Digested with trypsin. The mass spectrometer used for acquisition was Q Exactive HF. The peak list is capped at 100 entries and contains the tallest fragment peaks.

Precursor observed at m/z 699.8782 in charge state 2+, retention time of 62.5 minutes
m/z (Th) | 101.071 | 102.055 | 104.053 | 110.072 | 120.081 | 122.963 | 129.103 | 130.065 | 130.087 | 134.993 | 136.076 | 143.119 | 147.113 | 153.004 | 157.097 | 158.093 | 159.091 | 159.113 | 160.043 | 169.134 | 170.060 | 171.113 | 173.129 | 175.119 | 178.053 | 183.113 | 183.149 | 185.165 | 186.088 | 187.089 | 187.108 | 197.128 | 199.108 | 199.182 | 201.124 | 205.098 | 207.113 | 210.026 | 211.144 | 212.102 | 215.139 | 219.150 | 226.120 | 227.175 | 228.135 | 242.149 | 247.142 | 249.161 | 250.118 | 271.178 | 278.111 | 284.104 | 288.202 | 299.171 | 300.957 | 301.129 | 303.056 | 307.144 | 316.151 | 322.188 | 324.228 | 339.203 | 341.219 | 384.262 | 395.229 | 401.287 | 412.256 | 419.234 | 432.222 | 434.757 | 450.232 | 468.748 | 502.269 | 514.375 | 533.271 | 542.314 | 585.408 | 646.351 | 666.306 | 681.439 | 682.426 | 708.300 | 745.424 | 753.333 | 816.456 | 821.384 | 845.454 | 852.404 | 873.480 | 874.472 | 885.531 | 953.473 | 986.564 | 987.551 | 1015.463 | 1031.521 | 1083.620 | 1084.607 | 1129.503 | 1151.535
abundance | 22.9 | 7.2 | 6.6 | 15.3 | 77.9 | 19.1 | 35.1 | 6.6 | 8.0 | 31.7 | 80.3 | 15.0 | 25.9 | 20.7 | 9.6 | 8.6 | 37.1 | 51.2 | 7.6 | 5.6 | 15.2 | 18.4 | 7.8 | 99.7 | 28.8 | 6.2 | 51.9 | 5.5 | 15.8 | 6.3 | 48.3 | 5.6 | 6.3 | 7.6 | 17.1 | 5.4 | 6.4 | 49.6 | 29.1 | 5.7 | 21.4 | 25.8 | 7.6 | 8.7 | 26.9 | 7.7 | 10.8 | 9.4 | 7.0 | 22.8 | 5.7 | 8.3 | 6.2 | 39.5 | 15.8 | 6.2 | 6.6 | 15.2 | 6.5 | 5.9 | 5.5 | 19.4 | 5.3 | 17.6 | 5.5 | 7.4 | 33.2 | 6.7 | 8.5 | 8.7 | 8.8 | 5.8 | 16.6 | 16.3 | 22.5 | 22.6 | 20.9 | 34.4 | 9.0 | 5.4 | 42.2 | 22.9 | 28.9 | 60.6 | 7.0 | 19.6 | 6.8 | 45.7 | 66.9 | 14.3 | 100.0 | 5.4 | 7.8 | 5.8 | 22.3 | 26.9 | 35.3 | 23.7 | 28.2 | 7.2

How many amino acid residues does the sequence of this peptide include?
Residue count: 14.

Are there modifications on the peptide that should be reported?
No modifications to list.

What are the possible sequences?
SVEPLGAVITGAER [0.90]

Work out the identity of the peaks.
ion	m/z
immonium E	102.06
y1-NH3	158.09
a2	159.11
y1	175.12
b2	187.11
internal GAV	228.14
internal LGA	242.15
b3	316.15
internal PLGA	339.20
internal LGAV	341.22
y4	432.22
y5	533.27
y11 2+	542.31
y6	646.35
y7	745.42
y8	816.46
y9	873.48
y10	986.56
y11	1083.62
Probably mixed in: VGLNYVSC(+57.02)SPFR/2 at m/z 699.85, with b2 157.10, y2 322.19, y5 666.31, y6 753.33, y7 852.40, y8 1015.46